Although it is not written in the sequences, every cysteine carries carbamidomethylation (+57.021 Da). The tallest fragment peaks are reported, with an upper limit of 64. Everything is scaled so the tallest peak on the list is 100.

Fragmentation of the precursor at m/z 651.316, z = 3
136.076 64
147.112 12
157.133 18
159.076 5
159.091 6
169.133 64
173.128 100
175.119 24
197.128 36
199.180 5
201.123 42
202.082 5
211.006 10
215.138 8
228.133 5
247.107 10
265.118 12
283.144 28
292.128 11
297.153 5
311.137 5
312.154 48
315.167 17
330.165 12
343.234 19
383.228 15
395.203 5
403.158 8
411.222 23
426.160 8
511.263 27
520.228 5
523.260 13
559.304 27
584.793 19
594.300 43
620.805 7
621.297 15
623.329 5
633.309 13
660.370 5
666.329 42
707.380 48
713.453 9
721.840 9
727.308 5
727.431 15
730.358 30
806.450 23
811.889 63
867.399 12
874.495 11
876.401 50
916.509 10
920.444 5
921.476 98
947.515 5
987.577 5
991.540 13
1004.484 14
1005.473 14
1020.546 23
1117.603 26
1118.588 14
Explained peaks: no assignments
Hits: no reliable match

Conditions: Recorded for this sample: organism: human gut metagenome; material: feces; clinical group: healthy; extract: protein fraction from sequential DNA/RNA/protein extraction, in-gel tryptic digest. The sample was digested using trypsin. The instrument was Q Exactive HF.